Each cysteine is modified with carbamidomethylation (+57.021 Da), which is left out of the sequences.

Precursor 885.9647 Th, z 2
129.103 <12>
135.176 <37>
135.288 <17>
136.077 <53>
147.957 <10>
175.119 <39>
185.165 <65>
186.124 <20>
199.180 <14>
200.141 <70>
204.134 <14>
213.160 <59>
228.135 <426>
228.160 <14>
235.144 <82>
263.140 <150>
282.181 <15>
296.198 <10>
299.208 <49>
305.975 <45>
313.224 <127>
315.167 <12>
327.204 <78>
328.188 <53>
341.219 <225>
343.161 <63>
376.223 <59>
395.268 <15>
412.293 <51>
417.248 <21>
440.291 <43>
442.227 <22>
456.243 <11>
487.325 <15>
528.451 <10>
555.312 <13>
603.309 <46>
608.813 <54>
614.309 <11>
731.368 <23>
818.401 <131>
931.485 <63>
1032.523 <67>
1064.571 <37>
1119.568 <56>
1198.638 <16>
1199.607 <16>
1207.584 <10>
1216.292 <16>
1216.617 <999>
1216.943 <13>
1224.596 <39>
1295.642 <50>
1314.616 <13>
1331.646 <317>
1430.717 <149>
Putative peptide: GGIIVDPSTLSQGELER
Assignment confidence: 0.99
Monoisotopic mass: 1769.9159 Da | Precursor mass error: -0.6 ppm | Explained intensity: 73% | Backbone bonds with an ion: 11 of 16 | Observed mass: 1769.915 Da
Assigned peaks: 175.119 (y1) | 185.165 (internal-IV-CO) | 200.141 (a3) | 213.160 (internal-IV) | 228.135 (b3) | 313.224 (a4) | 328.188 (internal-IVD) | 341.219 (b4) | 412.293 (a5) | 417.248 (y3) | 440.291 (b5) | 555.312 (b6) | 603.309 (y5) | 608.813 (y11^2) | 731.368 (y6) | 818.401 (y7) | 931.485 (y8) | 1119.568 (y10) | 1216.617 (y11) | 1314.616 (y12-NH3) | 1331.646 (y12) | 1430.717 (y13)

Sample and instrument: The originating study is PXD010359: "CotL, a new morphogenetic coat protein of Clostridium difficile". The sample comes from Clostridioides difficile 630. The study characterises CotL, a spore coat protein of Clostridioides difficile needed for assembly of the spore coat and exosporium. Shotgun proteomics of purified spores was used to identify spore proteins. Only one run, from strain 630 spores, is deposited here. Sample conditions: strain: 630; material: spores; extract: total spore proteins, urea 8 M. The protease here was trypsin. Instrument: Q Exactive HF, HCD.